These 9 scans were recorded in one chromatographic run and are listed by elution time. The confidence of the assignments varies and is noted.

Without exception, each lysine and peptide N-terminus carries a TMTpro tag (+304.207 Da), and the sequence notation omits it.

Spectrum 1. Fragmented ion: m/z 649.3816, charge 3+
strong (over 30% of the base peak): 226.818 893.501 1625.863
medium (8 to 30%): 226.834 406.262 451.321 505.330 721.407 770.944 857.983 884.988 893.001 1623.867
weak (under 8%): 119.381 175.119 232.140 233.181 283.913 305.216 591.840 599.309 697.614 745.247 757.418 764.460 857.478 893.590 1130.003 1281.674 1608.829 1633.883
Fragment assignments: 451.321 y1, 764.460 y4, 893.501 y5, 721.407 y10²⁺, 770.944 y11²⁺, 406.262 b1, 505.330 b2, 591.840 b8²⁺, 305.216 cleaved tag
Candidate sequences:
1) TVPPRPTEQGQK (80%)

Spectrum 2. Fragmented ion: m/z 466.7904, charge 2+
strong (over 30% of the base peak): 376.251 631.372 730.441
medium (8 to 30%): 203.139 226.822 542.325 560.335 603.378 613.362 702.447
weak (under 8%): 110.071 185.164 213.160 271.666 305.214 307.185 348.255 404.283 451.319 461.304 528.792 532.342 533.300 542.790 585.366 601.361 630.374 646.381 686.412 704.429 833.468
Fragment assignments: 203.139 y2, 376.251 b1, 560.335 b3, 631.372 b4, 730.441 b5, 542.325 b3-H2O, 613.362 b4-H2O, 348.255 a1, 532.342 a3, 603.378 a4, 702.447 a5, 185.164 int(VL-CO), 213.160 int(VL), 305.214 cleaved tag
Candidate sequences:
1) APSAVLA (50%)

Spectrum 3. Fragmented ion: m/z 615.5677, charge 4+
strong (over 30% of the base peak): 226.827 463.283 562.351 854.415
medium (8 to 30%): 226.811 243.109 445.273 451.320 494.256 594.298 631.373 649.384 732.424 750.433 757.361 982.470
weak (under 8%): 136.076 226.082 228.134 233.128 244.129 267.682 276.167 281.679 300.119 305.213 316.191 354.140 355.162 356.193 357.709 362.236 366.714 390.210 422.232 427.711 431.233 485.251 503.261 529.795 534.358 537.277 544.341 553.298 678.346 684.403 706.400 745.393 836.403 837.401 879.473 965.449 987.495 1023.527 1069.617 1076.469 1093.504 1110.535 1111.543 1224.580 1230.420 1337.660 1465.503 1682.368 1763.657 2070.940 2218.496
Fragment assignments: 276.167 y2, 390.210 y3, 537.277 y4, 594.298 y5, 757.361 y6, 854.415 y7, 427.711 y7²⁺, 982.470 y8, 1110.535 y9, 1224.580 y10, 1337.660 y11, 362.236 b1, 463.283 b2, 562.351 b3, 649.384 b4, 750.433 b5, 879.473 b6, 1023.527 b8, 836.403 y7-H2O, 965.449 y8-NH3, 1093.504 y9-NH3, 445.273 b2-H2O, 544.341 b3-H2O, 631.373 b4-H2O, 732.424 b5-H2O, 534.358 a3, 228.134 int(LN), 243.109 int(NQ), 244.129 int(SGV), 356.193 int(LNQ), 136.076 imm(Y), 305.213 cleaved tag, 1111.543 y9 isotope
Candidate sequences:
1) GTVSTESGVLNQQPYGFNTR (99%)

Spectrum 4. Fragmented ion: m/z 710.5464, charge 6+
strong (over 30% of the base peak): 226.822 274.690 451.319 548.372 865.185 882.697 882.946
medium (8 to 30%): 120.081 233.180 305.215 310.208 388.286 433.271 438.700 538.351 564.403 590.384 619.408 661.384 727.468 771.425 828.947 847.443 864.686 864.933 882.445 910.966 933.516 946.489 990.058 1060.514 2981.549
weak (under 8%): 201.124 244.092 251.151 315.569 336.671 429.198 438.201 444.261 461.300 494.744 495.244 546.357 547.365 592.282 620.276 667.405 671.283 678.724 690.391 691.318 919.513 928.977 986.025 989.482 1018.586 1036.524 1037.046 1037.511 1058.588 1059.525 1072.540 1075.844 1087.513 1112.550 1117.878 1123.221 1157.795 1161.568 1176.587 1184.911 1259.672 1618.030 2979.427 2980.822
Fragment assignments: 451.319 y1, 548.372 y2, 274.690 y2²⁺, 619.408 y3, 310.208 y3²⁺, 1036.524 y16²⁺, 433.271 b1, 546.357 b2, 661.384 b3, 847.443 b5, 771.425 b8²⁺, 933.516 b11²⁺, 990.058 b12²⁺, 1058.588 b13²⁺, 244.092 int(NE), 251.151 int(LH), 120.081 imm(F), 305.215 cleaved tag
Candidate sequences:
1) QIDGEFKDNPLLHAGHNEPDYRDNAAIAPK (90%)

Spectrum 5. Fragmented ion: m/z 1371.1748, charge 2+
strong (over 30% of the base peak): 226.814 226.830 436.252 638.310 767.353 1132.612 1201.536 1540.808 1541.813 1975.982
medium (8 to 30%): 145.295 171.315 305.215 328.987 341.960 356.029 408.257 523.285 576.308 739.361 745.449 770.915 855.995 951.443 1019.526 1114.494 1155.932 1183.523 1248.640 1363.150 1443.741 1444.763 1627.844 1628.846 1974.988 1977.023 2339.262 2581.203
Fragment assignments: 576.308 y6, 1019.526 y11, 1132.612 y12, 1443.741 y15, 1540.808 y16, 770.915 y16²⁺, 1627.844 y17, 1974.988 y20, 436.252 b1, 523.285 b2, 638.310 b3, 767.353 b4, 951.443 b6, 1114.494 b7, 1201.536 b8, 1183.523 b8-H2O, 408.257 a1, 739.361 a4, 305.215 cleaved tag, 1541.813 y16 isotope, 1628.846 y17 isotope, 1975.982 y20 isotope
Candidate sequences:
1) MSDEPSYSPPVDIGGVMVGGTVSR (90%)

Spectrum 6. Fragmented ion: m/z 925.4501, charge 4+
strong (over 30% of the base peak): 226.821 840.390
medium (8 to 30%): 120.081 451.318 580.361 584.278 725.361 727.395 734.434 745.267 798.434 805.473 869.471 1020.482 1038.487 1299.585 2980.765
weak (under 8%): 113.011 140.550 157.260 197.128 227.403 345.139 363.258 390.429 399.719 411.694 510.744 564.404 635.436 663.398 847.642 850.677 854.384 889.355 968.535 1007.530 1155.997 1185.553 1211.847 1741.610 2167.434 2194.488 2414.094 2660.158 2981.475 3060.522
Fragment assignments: 451.318 y1, 580.361 y2, 727.395 y3, 798.434 y4, 399.719 y4²⁺, 869.471 y5, 968.535 y6, 725.361 b4, 840.390 b5, 1038.487 b7, 1185.553 b8, 663.398 y3-CH4SO, 734.434 y4-CH4SO, 805.473 y5-CH4SO, 1020.482 b7-H2O, 345.139 int(SEQ), 120.081 imm(F)
Candidate sequences:
1) MGTMDPTFNPVITDDSAAFSEQAVAAM(+15.99)EK (90%)

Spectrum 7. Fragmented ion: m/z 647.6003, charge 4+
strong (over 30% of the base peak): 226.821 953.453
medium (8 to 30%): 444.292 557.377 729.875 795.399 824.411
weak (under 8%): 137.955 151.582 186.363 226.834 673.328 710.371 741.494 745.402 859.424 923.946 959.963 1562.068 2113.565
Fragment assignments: 444.292 y4, 557.377 y5, 741.494 y7, 673.328 b10²⁺, 729.875 b11²⁺, 795.399 b12²⁺, 859.424 b13²⁺, 923.946 b14²⁺
Candidate sequences:
1) APTDGEQDRALMQEALLAVVR (90%)

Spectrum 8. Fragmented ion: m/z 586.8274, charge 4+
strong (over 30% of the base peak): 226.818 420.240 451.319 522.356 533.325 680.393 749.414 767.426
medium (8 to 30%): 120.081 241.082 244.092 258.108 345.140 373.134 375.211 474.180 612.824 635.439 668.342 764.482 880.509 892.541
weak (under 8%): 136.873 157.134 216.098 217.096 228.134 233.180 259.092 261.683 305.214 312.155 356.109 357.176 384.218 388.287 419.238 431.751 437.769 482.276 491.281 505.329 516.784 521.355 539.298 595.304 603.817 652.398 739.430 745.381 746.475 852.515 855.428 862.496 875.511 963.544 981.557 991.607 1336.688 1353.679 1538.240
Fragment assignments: 451.319 y1, 522.356 y2, 261.683 y2²⁺, 635.439 y3, 764.482 y4, 892.541 y5, 991.607 y6, 420.240 b1, 533.325 b2, 680.393 b3, 767.426 b4, 880.509 b5, 981.557 b6, 1353.679 b9, 746.475 y4-H2O, 875.511 y5-NH3, 437.769 y5-H2O²⁺, 749.414 b4-H2O, 862.496 b5-H2O, 963.544 b6-H2O, 505.329 a2, 652.398 a3, 739.430 a4, 852.515 a5, 216.098 int(TN), 228.134 int(VQ), 241.082 int(EE-H2O), 244.092 int(NE), 258.108 int(QE), 259.092 int(EE), 345.140 int(TNE), 357.176 int(EVQ), 373.134 int(NEE), 474.180 int(TNEE), 120.081 imm(F), 305.214 cleaved tag
Candidate sequences:
1) DIFSLTNEEVQELAK (99%)

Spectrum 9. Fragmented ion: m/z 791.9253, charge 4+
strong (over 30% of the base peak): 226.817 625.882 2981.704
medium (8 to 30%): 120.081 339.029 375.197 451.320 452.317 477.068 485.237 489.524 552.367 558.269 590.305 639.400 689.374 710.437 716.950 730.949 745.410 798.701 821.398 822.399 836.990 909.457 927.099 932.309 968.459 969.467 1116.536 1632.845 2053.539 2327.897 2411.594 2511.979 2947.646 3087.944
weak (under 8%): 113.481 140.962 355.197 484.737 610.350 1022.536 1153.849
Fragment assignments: 590.305 y5, 689.374 y6, 909.457 y8, 1022.536 y9, 625.882 b6²⁺, 730.949 b8²⁺, 836.990 b10²⁺
Candidate sequences:
1) ADVDKLPIPDPEDELGYVMNAVR (90%)
Probably co-isolated: SEEGNFFYGVEVASTK/3 at m/z 791.41, with 451.320 y1, 552.367 y2, 639.400 y3, 710.437 y4, 821.398 b5, 968.459 b6

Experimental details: The protease used was trypsin. Recorded on Orbitrap Fusion Lumos.